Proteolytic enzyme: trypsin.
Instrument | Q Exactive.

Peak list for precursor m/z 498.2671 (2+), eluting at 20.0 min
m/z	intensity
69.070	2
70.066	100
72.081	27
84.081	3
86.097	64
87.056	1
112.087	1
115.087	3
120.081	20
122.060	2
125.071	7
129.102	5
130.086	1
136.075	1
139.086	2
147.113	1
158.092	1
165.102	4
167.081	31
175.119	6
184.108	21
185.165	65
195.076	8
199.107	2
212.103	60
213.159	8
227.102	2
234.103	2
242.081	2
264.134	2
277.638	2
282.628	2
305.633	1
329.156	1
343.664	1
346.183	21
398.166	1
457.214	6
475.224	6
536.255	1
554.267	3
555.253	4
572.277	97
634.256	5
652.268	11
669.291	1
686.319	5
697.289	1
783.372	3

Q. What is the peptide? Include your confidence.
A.
  VIPNPEGNR [99%]

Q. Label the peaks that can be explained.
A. 70.066 [imm P], 72.081 [imm V], 86.097 [imm L/I], 87.056 [imm N], 112.087 [imm R-NH3], 158.092 [y1-NH3], 175.119 [y1], 184.108 [int(PN-CO)], 185.165 [a2], 199.107 [int(PE-CO)], 212.103 [int(PN)], 213.159 [b2], 227.102 [int(PE)], 277.638 [y5-H2O 2+], 329.156 [y3-NH3], 343.664 [y6 2+], 346.183 [y3], 398.166 [int(NPEG)], 457.214 [y4-H2O], 475.224 [y4], 554.267 [y5-H2O], 555.253 [y5-NH3], 572.277 [y5], 669.291 [y6-NH3], 686.319 [y6], 783.372 [y7]